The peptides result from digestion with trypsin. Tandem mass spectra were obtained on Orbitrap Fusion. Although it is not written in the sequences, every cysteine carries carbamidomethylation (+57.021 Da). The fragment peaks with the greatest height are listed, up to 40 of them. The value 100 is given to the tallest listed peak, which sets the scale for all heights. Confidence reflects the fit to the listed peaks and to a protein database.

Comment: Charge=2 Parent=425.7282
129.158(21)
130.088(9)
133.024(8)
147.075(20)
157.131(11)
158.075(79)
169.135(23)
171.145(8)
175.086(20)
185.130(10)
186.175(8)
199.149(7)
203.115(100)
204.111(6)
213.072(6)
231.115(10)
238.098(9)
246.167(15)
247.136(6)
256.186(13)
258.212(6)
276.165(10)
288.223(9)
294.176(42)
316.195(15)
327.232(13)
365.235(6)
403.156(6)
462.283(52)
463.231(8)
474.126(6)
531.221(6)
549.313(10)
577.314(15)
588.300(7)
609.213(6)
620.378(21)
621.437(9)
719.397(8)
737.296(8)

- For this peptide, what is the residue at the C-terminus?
  K (lysine).

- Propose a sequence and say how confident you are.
  MVASPAFK, 0.99

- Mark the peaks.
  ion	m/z
y2	294.176
y4	462.283
y5	549.313
y7	719.397
b2	231.115
y1-NH3	130.088
y2-H2O	276.165
a2	203.115

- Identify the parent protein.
  ATP/GTP-binding site motif A (MSMEI_4606, I7G5W6), residues 576 to 583; number of other genes with the same peptide: 1.

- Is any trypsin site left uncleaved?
  Zero.